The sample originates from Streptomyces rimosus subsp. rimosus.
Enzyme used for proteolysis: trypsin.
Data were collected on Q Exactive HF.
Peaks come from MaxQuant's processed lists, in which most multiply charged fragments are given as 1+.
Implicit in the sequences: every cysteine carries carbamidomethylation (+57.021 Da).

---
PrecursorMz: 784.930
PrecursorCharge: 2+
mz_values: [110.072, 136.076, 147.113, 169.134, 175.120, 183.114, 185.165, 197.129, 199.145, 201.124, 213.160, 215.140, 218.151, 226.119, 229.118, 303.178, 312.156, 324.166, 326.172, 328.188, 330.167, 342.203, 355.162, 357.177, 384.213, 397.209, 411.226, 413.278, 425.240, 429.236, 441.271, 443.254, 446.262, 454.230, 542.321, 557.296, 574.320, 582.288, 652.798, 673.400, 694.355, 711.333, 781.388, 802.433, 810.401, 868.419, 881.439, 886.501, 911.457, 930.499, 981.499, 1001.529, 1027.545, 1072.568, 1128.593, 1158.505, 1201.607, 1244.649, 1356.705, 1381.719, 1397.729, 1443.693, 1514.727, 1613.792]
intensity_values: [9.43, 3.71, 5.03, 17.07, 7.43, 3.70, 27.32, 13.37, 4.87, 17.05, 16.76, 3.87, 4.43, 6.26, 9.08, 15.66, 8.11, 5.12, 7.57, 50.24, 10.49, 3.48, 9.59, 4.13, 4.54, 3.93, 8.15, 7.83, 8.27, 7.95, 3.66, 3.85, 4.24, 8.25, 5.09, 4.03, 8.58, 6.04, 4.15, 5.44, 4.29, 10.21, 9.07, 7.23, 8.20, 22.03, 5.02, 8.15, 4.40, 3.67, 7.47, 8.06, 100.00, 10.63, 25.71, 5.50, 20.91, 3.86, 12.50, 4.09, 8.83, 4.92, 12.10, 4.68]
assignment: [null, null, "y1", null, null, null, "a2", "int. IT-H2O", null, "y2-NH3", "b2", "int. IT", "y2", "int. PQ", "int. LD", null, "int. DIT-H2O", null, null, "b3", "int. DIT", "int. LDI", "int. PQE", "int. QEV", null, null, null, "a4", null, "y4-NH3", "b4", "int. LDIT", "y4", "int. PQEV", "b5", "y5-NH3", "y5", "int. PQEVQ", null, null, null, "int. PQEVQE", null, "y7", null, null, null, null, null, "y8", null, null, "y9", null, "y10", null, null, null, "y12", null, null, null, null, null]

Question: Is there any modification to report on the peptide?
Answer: No, there is none to report.

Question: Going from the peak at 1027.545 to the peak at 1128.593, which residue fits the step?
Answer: The two peaks differ by 101.048; this matches threonine (T), residue mass 101.048.

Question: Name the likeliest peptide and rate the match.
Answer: VLDITPQEVQEVAK
Conf.: 99%

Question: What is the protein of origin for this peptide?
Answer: Protease 3 (ptrA1, A0ABY3YYB7), residues 404 to 417.

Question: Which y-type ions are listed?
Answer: y1, y2, y4, y5, y7, y8, y9, y10 and y12.

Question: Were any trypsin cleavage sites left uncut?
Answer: Missed sites: 0.